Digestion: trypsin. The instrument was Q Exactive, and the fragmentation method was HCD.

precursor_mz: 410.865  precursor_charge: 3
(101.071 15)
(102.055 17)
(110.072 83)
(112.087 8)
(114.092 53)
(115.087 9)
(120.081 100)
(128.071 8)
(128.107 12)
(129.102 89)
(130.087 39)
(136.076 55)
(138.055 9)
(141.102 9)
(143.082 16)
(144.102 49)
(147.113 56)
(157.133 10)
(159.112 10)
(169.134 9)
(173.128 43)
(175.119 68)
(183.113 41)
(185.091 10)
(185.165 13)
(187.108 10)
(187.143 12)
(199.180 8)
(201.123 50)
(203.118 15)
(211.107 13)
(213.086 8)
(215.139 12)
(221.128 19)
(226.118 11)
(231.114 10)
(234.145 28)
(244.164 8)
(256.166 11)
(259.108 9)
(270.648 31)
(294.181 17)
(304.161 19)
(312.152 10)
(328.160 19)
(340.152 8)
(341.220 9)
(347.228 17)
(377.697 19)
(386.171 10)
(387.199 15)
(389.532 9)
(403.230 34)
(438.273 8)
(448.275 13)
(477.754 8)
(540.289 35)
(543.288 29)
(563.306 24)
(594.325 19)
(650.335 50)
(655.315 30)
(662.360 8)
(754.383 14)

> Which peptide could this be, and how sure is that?
M(ox)ESLVDHVER
Posterior probability: 0.99

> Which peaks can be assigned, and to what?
{"y1": 175.119, "y2": 304.161, "y3": 403.230, "y4": 540.289, "y4++": 270.648, "y5": 655.315, "y5++": 328.160, "y6": 754.383, "y6++": 377.697, "y8++": 477.754, "b2-CH4SO": 213.086, "p-CH4SO+++": 389.532, "imm E": 102.055, "imm H": 110.072, "imm R-NH3": 112.087}

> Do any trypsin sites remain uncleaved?
None.

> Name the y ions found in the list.
y1, y2, y3, y4, y5, y6 and y8.

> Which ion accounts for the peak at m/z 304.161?
The peak at m/z 304.161 comes from y2, that is, the last 2 residues (ER), charge 1+.

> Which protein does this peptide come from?
LD43724p (Mink, Q9VC08), residues 590 to 599.